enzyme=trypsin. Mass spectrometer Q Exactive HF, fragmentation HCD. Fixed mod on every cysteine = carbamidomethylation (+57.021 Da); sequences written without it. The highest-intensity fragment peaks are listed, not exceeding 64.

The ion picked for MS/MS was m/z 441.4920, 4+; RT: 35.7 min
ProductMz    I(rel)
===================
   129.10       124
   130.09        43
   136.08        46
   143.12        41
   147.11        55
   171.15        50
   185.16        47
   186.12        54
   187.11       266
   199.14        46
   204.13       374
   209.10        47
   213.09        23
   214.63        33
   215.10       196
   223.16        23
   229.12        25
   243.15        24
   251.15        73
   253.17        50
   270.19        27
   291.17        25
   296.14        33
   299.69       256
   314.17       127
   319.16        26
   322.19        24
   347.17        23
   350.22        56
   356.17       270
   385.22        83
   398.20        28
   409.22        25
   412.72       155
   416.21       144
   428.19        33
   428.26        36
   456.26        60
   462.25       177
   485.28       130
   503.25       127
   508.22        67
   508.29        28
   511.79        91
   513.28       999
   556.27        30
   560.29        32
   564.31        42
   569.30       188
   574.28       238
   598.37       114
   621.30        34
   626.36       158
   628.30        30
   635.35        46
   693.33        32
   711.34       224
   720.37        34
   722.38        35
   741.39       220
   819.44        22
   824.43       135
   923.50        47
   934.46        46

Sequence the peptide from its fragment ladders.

With m/z 441.4920 and charge 4+, the precursor has a neutral mass of 1761.939 Da.

y-ion ladder, read starting at the C-terminus, from H2O plus a proton (19.018):
y1 147.11: +128.09 = K
y2 204.13: +57.02 = G
y3 319.16: +115.03 = D
y4 416.21: +97.05 = P
y5 503.25: +87.04 = S
y6 574.28: +71.03 = A
y7 711.34: +137.06 = H
y8 824.43: +113.09 = L/I
y9 923.50: +99.07 = V
Step from the last y ion to MH+: 839.45 = a gap (residues unknown)

b fragments, read from the N-terminus, starting with one proton (1.007):
b2 270.19: +269.18 = a gap that may be L/I + R (this step gives no order)
b3 385.22: +115.03 = D
b4 456.26: +71.04 = A
b5 513.28: +57.02 = G
b6 626.36: +113.08 = L/I
b7 741.39: +115.03 = D

Given the precursor mass, the b ion at 741.39 and the y ion at 923.50 break bonds that are 99.06 apart: V

Result: {269.18}DAGLDVVLHASPDGK, incomplete where a mass is shown. Mass does not tell L from I, so L stands for either.

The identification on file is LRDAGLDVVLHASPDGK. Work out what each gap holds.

Gap 269.18 -> LR (269.185)
The peptide's calculated mass is 1761.937 Da.

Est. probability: 99%
Marked peaks:
m/z 129.10: y1-H2O
m/z 130.09: y1-NH3
m/z 147.11: y1
m/z 171.15: int. VV-CO
m/z 186.12: y2-H2O
m/z 187.11: y2-NH3
m/z 199.14: int. VV
m/z 204.13: y2
m/z 209.10: int. HA
m/z 213.09: int. PD
m/z 215.10: int. DV
m/z 223.16: int. LH-CO
m/z 229.12: int. LD
m/z 251.15: int. LH
m/z 253.17: b2-NH3
m/z 270.19: b2
m/z 296.14: int. HAS
m/z 314.17: int. DVV
m/z 319.16: y3
m/z 322.19: int. LHA
m/z 347.17: y7-H2O^2+
m/z 350.22: int. VLH
m/z 356.17: y7^2+
m/z 385.22: b3
m/z 398.20: y4-H2O
m/z 409.22: int. LHAS
m/z 412.72: y8^2+
m/z 416.21: y4
m/z 428.26: a4
m/z 456.26: b4
m/z 462.25: y9^2+
m/z 485.28: a5
m/z 503.25: y5
m/z 511.79: y10^2+
m/z 513.28: b5
m/z 556.27: y6-H2O
m/z 560.29: y11-H2O^2+
m/z 569.30: y11^2+
m/z 574.28: y6
m/z 598.37: a6
m/z 626.36: b6
m/z 693.33: y7-H2O
m/z 711.34: y7
m/z 741.39: b7
m/z 824.43: y8
m/z 923.50: y9